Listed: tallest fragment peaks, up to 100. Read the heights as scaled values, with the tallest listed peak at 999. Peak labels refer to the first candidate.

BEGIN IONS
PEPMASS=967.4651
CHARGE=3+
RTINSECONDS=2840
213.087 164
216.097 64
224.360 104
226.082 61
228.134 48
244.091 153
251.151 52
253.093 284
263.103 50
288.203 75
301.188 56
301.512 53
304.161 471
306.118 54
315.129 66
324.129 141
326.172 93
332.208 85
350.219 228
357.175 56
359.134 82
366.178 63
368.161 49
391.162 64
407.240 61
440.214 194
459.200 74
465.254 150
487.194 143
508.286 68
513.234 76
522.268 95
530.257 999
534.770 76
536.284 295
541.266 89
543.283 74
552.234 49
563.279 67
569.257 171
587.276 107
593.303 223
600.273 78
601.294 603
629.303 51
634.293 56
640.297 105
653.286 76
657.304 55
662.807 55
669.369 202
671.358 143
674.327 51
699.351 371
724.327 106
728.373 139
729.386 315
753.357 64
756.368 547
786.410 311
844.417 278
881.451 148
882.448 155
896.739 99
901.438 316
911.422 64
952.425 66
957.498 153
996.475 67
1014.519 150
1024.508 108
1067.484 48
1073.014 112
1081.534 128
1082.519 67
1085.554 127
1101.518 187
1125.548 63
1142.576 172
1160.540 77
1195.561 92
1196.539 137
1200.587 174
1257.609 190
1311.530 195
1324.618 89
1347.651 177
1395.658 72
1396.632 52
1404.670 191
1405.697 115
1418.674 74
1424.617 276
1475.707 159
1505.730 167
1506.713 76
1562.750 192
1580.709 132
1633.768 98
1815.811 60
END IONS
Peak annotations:
ion	m/z
y2+	304.161
y4+	530.257
y5+	601.294
y6+	729.386
y7+	844.417
y8+	957.498
y9+	1085.554
y9++	543.283
y10+	1200.587
y11+	1347.651
y11++	674.327
y12+	1418.674
y13+	1505.730
y13++	753.357
y19++	1073.014
y23+++	896.739
b3+	350.219
b4+	522.268
b5+	593.303
b6+	756.368
b9+	1081.534
b9++	541.266
b10+	1195.561
b11+	1324.618
b11++	662.807
b12+	1395.658
b16+	1815.811
y4-NH3+	513.234
y9-NH3++	534.770
b3-H2O+	332.208
a6+	728.373
PD internal	213.087
D[+57.0215]A-CO internal	216.097
LN internal	228.134
D[+57.0215]A internal	244.091
LH internal	251.151
FD internal	263.103
NEA internal	315.129
PDL internal	326.172
LNE internal	357.175
FDQ internal	391.162
PDLN internal	440.214
PDLNE internal	569.257
PDLNEA internal	640.297
Proposed peptide: VLHD[+57.0215]AYPDLNEASAFDQIDKAPEER (long shot); alternatively VLH[+57.0215]DAYPDLNEASAFDQIDKAPEER (long shot); alternatively VLHDAYPDLNE[+57.0215]ASAFDQIDKAPEER (long shot); alternatively [+57.0215]-VLHDAYPDLNEASAFDQIDKAPEER (long shot)
Positional isomers that this scan does not fully resolve.
Measured neutral mass: 2899.373 Da

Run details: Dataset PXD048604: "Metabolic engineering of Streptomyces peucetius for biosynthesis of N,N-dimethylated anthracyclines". Sample species: Streptomyces peucetius subsp. caesius. Peptides were generated by digestion with trypsin. Instrument and fragmentation method: Q Exactive HF, HCD.